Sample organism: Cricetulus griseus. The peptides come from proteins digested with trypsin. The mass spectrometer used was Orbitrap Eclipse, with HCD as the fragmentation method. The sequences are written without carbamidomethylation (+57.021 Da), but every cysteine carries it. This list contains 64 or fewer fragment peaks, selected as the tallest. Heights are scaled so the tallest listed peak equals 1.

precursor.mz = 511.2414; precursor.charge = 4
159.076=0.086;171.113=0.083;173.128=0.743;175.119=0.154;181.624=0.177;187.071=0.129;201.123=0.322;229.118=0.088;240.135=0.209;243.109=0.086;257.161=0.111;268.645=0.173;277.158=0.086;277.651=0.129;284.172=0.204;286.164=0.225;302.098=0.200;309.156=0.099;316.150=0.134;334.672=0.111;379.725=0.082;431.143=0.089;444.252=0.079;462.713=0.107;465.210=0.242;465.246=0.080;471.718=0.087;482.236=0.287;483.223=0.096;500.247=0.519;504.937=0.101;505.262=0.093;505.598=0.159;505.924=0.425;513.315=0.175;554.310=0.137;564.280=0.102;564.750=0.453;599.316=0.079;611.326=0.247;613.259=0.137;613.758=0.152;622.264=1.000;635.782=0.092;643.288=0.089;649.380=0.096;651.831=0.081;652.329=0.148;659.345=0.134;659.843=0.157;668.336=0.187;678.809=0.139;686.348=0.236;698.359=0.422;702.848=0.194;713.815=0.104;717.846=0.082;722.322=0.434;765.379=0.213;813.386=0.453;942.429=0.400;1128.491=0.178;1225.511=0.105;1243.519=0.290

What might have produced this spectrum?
{"EKGNAVSIDGEEDSGGNVHK": 0.99}

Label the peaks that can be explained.
284.172 is y2; 554.310 is y5; 611.326 is y6; 698.359 is y7; 813.386 is y8; 942.429 is y9; 471.718 is y9++; 1128.491 is y11; 564.750 is y11++; 1243.519 is y12; 622.264 is y12++; 678.809 is y13++; 722.322 is y14++; 500.247 is b5; 599.316 is b6; 686.348 is b7; 462.713 is y9-H2O++; 1225.511 is y12-H2O; 613.259 is y12-H2O++; 713.815 is y14-NH3++; 240.135 is b2-H2O; 482.236 is b5-H2O; 483.223 is b5-NH3; 668.336 is b7-H2O; 334.672 is b7-H2O++; 159.076 is GE-CO internal; 171.113 is AV internal; 173.128 is SI-CO internal; 187.071 is GE internal; 201.123 is SI internal; 229.118 is ID internal; 243.109 is GNA internal; 302.098 is DGE internal; 316.150 is SID internal; 431.143 is DGEE internal; 613.758 is y12-H2O++ M+1

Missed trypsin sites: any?
Missed sites: 1, after K2.

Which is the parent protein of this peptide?
Ribosomal RNA processing protein 1 homolog B isoform X2 (Rrp1b, A0A8C2LUX2), residues 376 to 395; the same sequence is also encoded elsewhere (other genes: 2).